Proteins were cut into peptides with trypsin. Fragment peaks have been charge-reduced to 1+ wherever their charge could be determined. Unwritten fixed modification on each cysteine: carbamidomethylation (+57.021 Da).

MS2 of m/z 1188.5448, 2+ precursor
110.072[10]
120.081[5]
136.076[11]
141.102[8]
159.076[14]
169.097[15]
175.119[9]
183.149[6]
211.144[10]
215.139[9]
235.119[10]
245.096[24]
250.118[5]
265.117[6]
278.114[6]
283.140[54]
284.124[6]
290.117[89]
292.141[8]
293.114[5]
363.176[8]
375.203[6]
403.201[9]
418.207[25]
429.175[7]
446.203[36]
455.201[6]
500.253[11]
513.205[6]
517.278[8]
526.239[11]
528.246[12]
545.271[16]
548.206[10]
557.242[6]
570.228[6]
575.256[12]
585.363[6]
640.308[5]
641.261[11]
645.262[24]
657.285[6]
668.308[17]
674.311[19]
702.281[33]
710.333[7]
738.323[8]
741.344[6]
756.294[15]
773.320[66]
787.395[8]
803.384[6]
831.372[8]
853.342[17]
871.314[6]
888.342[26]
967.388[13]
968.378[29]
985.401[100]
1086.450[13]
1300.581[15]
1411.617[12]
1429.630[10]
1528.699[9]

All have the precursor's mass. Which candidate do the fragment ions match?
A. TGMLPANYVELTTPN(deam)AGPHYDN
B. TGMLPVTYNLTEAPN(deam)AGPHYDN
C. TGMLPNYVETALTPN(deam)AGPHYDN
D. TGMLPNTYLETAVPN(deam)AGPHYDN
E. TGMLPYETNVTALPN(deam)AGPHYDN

A - TGMLPANYVELTTPN(deam)AGPHYDN.

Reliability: secure
Peak assignments:
548.206 y4
645.262 y5
702.281 y6
773.320 y7
888.342 y8
985.401 y9
1086.450 y10
1300.581 y12
1429.630 y13
1528.699 y14
159.076 b2
290.117 b3
403.201 b4
500.253 b5
756.294 y7-NH3
871.314 y8-NH3
967.388 y9-H2O
968.378 y9-NH3
1411.617 y13-H2O
668.308 b7-NH3
831.372 b8-NH3
375.203 a4
141.102 internal PA-CO
169.097 internal PA
183.149 internal LP-CO
211.144 internal LP
215.139 internal LT
235.119 internal PH
250.118 internal NY-CO
278.114 internal NY
283.140 internal PAN
284.124 internal PN(deam)A
292.141 internal GPH
363.176 internal AGPH
446.203 internal PANY
455.201 internal GPHY
513.205 internal PHYD
545.271 internal PANYV
575.256 internal PN(deam)AGPH
674.311 internal PANYVE
110.072 immonium H
136.076 immonium Y